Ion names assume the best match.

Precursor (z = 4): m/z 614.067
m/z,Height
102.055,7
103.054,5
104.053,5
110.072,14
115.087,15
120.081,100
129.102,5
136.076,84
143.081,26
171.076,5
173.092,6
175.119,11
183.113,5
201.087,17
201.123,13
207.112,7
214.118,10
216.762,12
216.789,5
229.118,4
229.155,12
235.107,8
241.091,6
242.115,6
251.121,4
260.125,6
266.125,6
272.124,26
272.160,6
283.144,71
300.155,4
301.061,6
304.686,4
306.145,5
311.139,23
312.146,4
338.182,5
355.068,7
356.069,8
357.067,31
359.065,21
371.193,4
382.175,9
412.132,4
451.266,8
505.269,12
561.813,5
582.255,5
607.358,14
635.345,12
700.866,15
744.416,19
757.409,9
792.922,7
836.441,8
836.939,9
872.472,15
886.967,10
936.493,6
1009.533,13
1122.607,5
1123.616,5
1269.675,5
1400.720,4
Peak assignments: 120.081 imm. F | 136.076 imm. Y | 283.144 a2 | 143.081 int(AA) | 272.124 int(AAE) | 311.139 b2 | 744.416 y6 | 201.087 int(AE) | 700.866 y11^2 | 115.087 int(AA-CO) | 872.472 y7 | 607.358 y5 | 110.072 imm. H | 1009.533 y8 | 201.123 int(VT) | 505.269 y8^2 | 635.345 y10^2 | 175.119 y1 | 886.967 y15^2 | 836.939 y14^2 13C | 757.409 y12^2 | 382.175 b3 | 235.107 int(YA) | 451.266 y3 | 836.441 y14^2 | 102.055 imm. E | 207.112 int(YA-CO) | 792.922 y13^2 | 266.125 int(HQ) | 173.092 int(AE-CO) | 936.493 y16^2 | 242.115 int(TSA-H2O) | 272.160 int(SAL) | 260.125 int(TSA) | 183.113 int(VT-H2O) | 561.813 y9^2 | 1123.616 y9 13C | 1269.675 y10 | 104.053 imm. M | 338.182 y2 | 582.255 b5 | 306.145 int(YAA) | 1122.607 y9 | 300.155 int(AEV) | 371.193 int(AAEV) | 1400.720 y11 | 229.118 int(EV)
Best match: FYAAEVTSALMFLHQHGVIYR - 99%
Theoretical neutral mass: 2452.2362 Da; Intensity explained: 82%; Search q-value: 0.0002; Protein match: Protein kinase C epsilon type (Prkce, P16054); Species: Mus musculus; Residues whose order the peaks leave open: F1-Y2, A4-E5, G17-V18

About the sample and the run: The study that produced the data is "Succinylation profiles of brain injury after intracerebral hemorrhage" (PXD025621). Sample: Mus musculus. Experimental condition: strain: C57BL/6; material: brain tissue; treatment: sham (saline injection); time: 3 days after surgery; extract: succinyllysine-enriched peptides. Proteins were digested with trypsin. The measurements used Q Exactive HF as the mass spectrometer and HCD for fragmentation.